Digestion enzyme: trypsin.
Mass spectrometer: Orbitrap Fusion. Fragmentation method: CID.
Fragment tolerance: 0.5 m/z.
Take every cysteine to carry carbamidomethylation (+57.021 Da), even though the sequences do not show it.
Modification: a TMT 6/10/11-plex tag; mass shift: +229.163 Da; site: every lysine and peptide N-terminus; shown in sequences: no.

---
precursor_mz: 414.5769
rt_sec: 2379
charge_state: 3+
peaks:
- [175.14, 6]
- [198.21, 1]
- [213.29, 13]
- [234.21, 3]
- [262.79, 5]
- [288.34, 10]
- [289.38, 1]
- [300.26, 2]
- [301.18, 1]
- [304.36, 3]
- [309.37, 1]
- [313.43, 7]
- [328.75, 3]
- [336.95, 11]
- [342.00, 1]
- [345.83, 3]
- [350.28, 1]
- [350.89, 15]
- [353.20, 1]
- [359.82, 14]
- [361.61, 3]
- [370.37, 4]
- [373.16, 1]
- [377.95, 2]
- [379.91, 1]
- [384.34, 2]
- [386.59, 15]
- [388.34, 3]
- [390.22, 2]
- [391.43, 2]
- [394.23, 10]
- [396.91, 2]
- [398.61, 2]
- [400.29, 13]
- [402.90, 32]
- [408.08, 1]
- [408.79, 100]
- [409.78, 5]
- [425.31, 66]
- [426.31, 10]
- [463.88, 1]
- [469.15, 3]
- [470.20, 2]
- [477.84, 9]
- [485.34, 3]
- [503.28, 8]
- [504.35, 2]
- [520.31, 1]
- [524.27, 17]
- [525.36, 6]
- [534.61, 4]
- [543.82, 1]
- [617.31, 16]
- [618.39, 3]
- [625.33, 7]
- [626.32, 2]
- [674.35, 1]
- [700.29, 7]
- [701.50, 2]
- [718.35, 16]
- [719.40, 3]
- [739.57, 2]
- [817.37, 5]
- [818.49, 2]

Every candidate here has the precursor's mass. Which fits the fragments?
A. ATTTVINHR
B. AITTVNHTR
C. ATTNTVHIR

Choose C, ATTNTVHIR.

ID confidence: 0.99
Interpreted peaks:
175.14 → y_1
288.34 → y_2
425.31 → y_3
213.29 → y_3++
524.27 → y_4
262.79 → y_4++
625.33 → y_5
370.37 → y_6++
503.28 → b_3
617.31 → b_4
718.35 → b_5
359.82 → b_5++
817.37 → b_6
477.84 → b_7++
485.34 → b_3-H2O
300.26 → b_4-H2O++
350.89 → b_5-H2O++
400.29 → b_6-H2O++
408.79 → parent-H2O+++
426.31 → y_3 M+1
504.35 → b_3 M+1
618.39 → b_4 M+1
626.32 → y_5 M+1
719.40 → b_5 M+1
818.49 → b_6 M+1